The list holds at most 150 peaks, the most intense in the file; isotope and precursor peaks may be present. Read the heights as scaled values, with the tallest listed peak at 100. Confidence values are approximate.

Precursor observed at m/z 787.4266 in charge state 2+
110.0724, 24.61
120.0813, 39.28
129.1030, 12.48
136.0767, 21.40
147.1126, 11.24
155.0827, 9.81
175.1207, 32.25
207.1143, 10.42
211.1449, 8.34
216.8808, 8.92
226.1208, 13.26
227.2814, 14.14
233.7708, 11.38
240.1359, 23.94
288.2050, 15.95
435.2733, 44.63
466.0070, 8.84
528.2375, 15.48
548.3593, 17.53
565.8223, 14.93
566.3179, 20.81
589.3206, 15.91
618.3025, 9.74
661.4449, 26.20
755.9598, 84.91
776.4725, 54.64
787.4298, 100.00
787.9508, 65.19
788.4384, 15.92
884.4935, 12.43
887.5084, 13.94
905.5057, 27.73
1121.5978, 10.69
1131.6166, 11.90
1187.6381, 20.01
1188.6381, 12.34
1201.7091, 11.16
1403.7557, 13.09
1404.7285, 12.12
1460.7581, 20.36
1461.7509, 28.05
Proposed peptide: IGS(-18.01)FGPQEDLLFLR (very likely)
Bonds covered: 12 of 13 | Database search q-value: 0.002 | Source protein: Acetyl-CoA carboxylase 1 (ACACA, Q13085) | Residues: 1688-1701 | Order not fixed by the main ion series: P6-Q7
Interpreted peaks:
120.0813 imm F
155.0827 internal-GP
175.1207 y1
226.1208 internal-PQ
240.1359 b3
288.2050 y2
435.2733 y3
548.3593 y4
565.8223 y9++
661.4449 y5
776.4725 y6
787.4298 prec++
887.5084 y7-H2O
905.5057 y7
1187.6381 y10
1188.6381 y10 iso1
1403.7557 y12
1460.7581 y13
1461.7509 y13 iso1

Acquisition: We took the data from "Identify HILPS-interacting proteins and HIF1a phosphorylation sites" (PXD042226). Species: Homo sapiens. The sample: material: RNA pull-down eluate; treatment: bait: biotinylated antisense HILPS RNA (control). Proteolysis was carried out with trypsin. Mass spectrometer: Q Exactive. Fragmentation method: HCD.